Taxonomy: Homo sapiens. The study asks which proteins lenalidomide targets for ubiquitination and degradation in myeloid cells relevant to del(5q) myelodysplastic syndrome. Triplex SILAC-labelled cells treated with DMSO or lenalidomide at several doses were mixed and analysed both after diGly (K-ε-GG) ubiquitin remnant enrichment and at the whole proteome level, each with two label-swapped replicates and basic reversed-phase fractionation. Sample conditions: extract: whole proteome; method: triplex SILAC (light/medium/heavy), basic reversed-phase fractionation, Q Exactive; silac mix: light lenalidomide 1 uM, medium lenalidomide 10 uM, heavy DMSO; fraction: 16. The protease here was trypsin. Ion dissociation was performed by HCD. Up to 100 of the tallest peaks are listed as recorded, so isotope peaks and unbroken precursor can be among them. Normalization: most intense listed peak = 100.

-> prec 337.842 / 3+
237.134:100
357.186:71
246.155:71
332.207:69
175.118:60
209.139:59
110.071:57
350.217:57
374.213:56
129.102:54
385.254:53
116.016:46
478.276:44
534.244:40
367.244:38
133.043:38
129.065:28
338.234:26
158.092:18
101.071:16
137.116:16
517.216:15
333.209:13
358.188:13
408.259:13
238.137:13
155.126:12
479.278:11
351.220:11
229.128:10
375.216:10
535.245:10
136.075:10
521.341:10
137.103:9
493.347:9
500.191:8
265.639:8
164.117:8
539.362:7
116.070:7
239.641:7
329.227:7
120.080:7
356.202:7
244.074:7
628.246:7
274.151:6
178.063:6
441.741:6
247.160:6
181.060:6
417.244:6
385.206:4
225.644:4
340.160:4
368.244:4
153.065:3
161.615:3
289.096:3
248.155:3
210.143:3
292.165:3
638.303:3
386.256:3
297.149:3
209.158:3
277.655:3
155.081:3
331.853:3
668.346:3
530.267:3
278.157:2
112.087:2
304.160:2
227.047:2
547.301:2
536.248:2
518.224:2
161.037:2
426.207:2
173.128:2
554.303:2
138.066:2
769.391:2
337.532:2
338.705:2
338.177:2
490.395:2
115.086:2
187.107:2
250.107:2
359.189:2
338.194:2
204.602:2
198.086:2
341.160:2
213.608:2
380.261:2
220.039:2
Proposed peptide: HVLQC(+57.02)QAR
Confidence in the match: confident
PTMs: carbamidomethylation on C5; Formula: C41H70N16O12S; Calculated mass: 1010.5080 Da; Intensity explained: 63%; Bonds covered: 6 of 7
Ions assigned: 101.071 -> immonium Q, 110.071 -> immonium H, 112.087 -> immonium R-NH3, 133.043 -> immonium C(cam), 158.092 -> y1-NH3, 175.118 -> y1, 209.139 -> a2, 210.143 -> a2 isotope, 229.128 -> y2-NH3, 237.134 -> b2, 238.137 -> b2 isotope, 239.641 -> b4^2+, 246.155 -> y2, 247.160 -> y2 isotope, 289.096 -> internal QC(+57.02), 332.207 -> b3-H2O, 333.209 -> b3-H2O isotope, 350.217 -> b3, 351.220 -> b3 isotope, 356.202 -> y3-H2O, 357.186 -> y3-NH3, 358.188 -> y3-NH3 isotope, 359.189 -> y3-NH3 2nd isotope, 374.213 -> y3, 375.216 -> y3 isotope, 478.276 -> b4, 479.278 -> b4 isotope, 517.216 -> y4-NH3, 518.224 -> y4-NH3 isotope, 534.244 -> y4, 535.245 -> y4 isotope, 536.248 -> y4 2nd isotope, 638.303 -> b5